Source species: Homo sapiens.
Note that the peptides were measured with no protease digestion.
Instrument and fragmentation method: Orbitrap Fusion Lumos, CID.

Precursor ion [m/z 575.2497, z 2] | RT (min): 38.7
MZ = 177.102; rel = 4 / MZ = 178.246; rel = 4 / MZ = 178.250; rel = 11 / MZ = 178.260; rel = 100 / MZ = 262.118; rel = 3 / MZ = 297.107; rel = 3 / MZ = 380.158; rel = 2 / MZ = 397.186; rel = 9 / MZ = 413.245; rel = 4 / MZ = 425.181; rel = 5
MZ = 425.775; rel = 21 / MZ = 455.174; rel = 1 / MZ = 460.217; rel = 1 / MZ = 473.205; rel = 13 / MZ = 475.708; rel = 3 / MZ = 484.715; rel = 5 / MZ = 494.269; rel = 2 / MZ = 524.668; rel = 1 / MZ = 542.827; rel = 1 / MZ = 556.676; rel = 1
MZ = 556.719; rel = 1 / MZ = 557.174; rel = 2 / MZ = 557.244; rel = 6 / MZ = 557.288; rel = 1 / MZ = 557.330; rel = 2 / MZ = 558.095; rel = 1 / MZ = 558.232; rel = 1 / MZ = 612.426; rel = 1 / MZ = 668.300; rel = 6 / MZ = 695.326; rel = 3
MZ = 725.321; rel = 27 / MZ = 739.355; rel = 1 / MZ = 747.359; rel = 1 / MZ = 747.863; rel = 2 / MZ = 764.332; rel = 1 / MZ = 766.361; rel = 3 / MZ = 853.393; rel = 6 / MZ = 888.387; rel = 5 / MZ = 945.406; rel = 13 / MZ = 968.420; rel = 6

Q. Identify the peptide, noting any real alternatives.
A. GFGYGGRASDY
Match confidence: 99%

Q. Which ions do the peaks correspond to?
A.
m/z 297.107: y2
m/z 455.174: y4
m/z 668.300: y6
m/z 725.321: y7
m/z 888.387: y8
m/z 945.406: y9
m/z 473.205: y9++
m/z 262.118: b3
m/z 425.181: b4
m/z 695.326: b7
m/z 766.361: b8
m/z 853.393: b9
m/z 968.420: b10
m/z 484.715: b10++
m/z 475.708: b10-H2O++
m/z 177.102: a2
m/z 397.186: a4

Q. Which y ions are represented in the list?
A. y2, y4, y6, y7, y8 and y9.

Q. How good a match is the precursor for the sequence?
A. Compared with the calculated m/z (575.2516), the error amounts to -3.3 ppm.

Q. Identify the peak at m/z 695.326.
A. That peak, m/z 695.326, is b7: the first 7 residues (GFGYGGR), charge 1+.

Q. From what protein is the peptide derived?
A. Myelin basic protein (MBP, P02686), residues 258 to 268.